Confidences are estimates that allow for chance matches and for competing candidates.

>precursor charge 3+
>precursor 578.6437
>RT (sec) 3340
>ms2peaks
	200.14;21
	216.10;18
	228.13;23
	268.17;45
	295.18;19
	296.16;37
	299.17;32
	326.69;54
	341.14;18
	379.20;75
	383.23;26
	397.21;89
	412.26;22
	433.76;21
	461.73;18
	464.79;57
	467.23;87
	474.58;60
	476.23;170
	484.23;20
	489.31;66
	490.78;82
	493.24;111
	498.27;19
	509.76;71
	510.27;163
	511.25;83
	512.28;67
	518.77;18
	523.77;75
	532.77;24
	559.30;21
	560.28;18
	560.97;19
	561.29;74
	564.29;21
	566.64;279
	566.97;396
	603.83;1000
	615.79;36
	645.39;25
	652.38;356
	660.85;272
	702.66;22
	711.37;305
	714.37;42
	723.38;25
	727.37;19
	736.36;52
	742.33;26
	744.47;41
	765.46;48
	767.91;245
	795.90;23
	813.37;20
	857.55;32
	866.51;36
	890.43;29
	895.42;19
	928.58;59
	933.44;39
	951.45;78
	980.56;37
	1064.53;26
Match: QAITNPENTIYSVKR
ID confidence: very high
Modifications: none
Formula: C75H124N22O25
Monoisotopic mass: 1732.9108 Da
Error: -0.9 ppm
Intensity explained: 60%
Fragment matches:
ion	m/z
y10 2+	603.83
y5	652.38
y12 2+	711.37
y11 2+	660.85
y13 2+	767.91
b5-H2O	510.27
b4-NH3	397.21
b5-NH3	511.25
y8 2+	490.78
b9-H2O	951.45
y13 3+	512.28
y4	489.31
y12 3+	474.58
y5 2+	326.69
b7-H2O	736.36
y6	765.46
b3-NH3	296.16
y8	980.56
y7	866.51
y6 2+	383.23
y7 2+	433.76
b3-H2O	295.18
TN internal	216.10
NPE internal	341.14

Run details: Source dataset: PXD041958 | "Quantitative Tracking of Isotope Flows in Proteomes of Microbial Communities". Conditions of this sample: organism: acid mine drainage microbial community; material: biofilm; time: time point 0; setting: laboratory bioreactor, 40 °C, aerobic. Peptides were produced with trypsin as the protease. Instrument and fragmentation method: LTQ Orbitrap Velos, CID.